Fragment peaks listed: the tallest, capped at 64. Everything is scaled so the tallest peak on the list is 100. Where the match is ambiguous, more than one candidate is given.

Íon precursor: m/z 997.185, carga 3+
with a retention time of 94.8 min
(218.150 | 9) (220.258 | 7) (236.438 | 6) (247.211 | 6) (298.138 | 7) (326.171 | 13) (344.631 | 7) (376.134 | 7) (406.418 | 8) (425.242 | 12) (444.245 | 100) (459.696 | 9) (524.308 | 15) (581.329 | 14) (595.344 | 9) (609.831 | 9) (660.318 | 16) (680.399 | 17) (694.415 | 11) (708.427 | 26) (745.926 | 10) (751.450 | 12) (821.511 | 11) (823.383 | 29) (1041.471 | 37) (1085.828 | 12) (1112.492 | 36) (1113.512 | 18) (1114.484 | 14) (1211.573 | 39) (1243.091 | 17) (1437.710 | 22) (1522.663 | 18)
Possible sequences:
  VGVPIDVVALINDTTGTLVASMYTDPEAK | fairly high
Modified residues: none
Monoisotopic mass: 2988.5366 Da
Cleavages seen: 7 of 28
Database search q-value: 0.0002
Order not shown by the fragments: V1-D6, V8-V19, A20-M22, T24-D25, P26-E27, A28-K29
Peak labels:
(218.150 | 9)[y(2)] (220.258 | 7)[?] (236.438 | 6)[?] (247.211 | 6)[?] (298.138 | 7)[internal PEA] (326.171 | 13)[internal PID] (344.631 | 7)[?] (376.134 | 7)[?] (406.418 | 8)[?] (425.242 | 12)[internal VPID] (444.245 | 100)[y(4)] (459.696 | 9)[?] (524.308 | 15)[internal PIDVV] (581.329 | 14)[b(6)] (595.344 | 9)[internal PIDVVA] (609.831 | 9)[?] (660.318 | 16)[y(6)] (680.399 | 17)[b(7)] (694.415 | 11)[?] (708.427 | 26)[?] (745.926 | 10)[?] (751.450 | 12)[?] (821.511 | 11)[?] (823.383 | 29)[y(7)] (1041.471 | 37)[?] (1085.828 | 12)[?] (1112.492 | 36)[y(10)] (1113.512 | 18)[?] (1114.484 | 14)[?] (1211.573 | 39)[?] (1243.091 | 17)[?] (1437.710 | 22)[?] (1522.663 | 18)[?]

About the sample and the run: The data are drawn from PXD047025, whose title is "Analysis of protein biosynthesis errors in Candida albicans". The sample was taken from Candida albicans. Experimental condition: strain: T0; genotype: wild type; material: cells; medium: YPD; time: exponential phase (OD 1.0-1.5). Digestion: trypsin. Spectra were acquired on Q Exactive.